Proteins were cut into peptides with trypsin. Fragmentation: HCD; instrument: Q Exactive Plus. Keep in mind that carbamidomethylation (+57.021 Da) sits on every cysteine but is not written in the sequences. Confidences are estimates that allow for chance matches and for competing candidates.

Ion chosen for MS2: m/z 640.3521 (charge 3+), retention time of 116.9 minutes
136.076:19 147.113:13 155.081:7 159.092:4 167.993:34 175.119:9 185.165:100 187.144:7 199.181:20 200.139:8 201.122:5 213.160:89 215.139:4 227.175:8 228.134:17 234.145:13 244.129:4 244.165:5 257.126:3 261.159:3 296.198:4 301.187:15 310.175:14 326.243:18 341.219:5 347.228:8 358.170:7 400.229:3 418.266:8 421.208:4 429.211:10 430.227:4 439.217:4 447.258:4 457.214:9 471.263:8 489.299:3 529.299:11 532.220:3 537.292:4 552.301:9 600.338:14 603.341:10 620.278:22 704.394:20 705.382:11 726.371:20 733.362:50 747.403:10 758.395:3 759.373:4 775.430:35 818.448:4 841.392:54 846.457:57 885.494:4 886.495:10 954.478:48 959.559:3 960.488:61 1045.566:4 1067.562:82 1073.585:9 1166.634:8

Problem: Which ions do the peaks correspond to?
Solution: imm(Y) = 136.076 | y1 = 147.113 | y4-NH3(2+) = 201.122 | y2 = 234.145 | AAT internal = 244.129 | NAA internal = 257.126 | LLN internal = 341.219 | y3 = 347.228 | AATN internal = 358.170 | y4 = 418.266 | b4 = 457.214 | y5 = 489.299 | b9(2+) = 537.292 | y6 = 603.341 | b5 = 620.278 | y7 = 704.394 | b6 = 733.362 | y8-NH3 = 758.395 | y8 = 775.430 | y10 = 959.559 | b8 = 960.488

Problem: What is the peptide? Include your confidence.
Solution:
#1 ARNDYLLNLAATNAAISK, probability 0.99

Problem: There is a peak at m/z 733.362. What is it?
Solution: m/z 733.362 is identified as b6, representing the first 6 residues (ARNDYL), charge 1+.